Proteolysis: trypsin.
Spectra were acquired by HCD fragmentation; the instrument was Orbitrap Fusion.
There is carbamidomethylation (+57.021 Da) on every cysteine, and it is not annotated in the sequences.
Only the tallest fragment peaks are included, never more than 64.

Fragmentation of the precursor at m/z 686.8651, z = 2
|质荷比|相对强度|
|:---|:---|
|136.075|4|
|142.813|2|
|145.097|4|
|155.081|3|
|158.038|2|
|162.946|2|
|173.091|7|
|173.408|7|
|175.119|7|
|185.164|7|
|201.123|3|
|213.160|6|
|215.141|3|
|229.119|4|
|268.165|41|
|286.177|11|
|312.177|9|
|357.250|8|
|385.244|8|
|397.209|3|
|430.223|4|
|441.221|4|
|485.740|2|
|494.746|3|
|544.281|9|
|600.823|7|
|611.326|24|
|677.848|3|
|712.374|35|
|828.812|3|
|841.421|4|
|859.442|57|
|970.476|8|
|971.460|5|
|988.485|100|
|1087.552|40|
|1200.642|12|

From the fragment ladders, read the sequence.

Precursor at m/z 686.8651 and 2+, hence neutral mass 1371.716 Da.

y-ion ladder, read starting at the C-terminus, from H2O plus a proton (19.018):
y1 175.119: +156.101 = R
y2 312.177: +137.058 = H
y3 441.221: +129.044 = E
y5 611.326: +170.105 = perhaps A + V, or G + L/I (order unknown)
y6 712.374: +101.048 = T
y7 859.442: +147.068 = F
y8 988.485: +129.043 = E
y9 1087.552: +99.067 = V
y10 1200.642: +113.090 = L/I
MH+ minus the last y ion: 172.08 = perhaps A + T (order unknown)

b series, N-terminal residue first, counted from a proton (1.007):
b2 173.091: +172.084 = perhaps A + T (order unknown)
b3 286.177: +113.086 = L/I
b4 385.244: +99.067 = V

Partial sequence: (172.084 Da)LVEFT(170.105 Da)EHR. L stands for leucine or isoleucine, which have the same mass.

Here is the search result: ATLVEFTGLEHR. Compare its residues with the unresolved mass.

172.084: AT, 172.085 by calculation
170.105: GL, 170.106 by calculation
Calculated mass 1371.715 Da; observed 1371.716 Da.

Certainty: 0.99
Identified fragments:
| m/z | ion |
|---|---|
| 175.119 | y1 |
| 312.177 | y2 |
| 441.221 | y3 |
| 611.326 | y5 |
| 712.374 | y6 |
| 859.442 | y7 |
| 430.223 | y7++ |
| 988.485 | y8 |
| 494.746 | y8++ |
| 1087.552 | y9 |
| 544.281 | y9++ |
| 1200.642 | y10 |
| 600.823 | y10++ |
| 173.091 | b2 |
| 286.177 | b3 |
| 385.244 | b4 |
| 970.476 | y8-H2O |
| 971.460 | y8-NH3 |
| 485.740 | y8-H2O++ |
| 155.081 | b2-H2O |
| 268.165 | b3-H2O |
| 145.097 | a2 |
| 357.250 | a4 |
| 185.164 | internal LV-CO |
| 201.123 | internal VE-CO |
| 213.160 | internal LV |
| 215.141 | internal TL |
| 229.119 | internal VE |